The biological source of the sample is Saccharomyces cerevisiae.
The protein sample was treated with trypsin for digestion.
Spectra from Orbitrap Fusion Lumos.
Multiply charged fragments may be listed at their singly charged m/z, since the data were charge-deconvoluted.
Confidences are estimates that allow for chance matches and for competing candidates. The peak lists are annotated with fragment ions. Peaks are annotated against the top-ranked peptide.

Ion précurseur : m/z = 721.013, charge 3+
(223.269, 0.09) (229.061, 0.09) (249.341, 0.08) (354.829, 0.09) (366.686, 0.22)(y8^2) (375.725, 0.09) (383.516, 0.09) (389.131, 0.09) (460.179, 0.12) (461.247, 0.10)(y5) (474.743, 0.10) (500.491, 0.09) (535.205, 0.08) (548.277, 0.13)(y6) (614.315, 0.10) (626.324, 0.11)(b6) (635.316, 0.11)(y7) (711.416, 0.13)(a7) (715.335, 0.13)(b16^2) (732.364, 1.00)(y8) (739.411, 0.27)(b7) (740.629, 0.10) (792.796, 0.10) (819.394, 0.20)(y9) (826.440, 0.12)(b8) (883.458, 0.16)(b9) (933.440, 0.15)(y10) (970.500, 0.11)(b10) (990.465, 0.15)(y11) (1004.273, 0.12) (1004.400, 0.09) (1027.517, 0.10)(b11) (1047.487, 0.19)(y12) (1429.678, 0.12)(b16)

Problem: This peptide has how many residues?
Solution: The peptide has 24 residues.

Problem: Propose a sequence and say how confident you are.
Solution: RPTSPSISGSGSGGNSPSSSAGAR
Estimated confidence: firm

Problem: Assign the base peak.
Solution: Identity of m/z 732.364: y8 - the last 8 residues (PSSSAGAR), charge 1+.

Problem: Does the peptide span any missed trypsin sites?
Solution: Count: 0.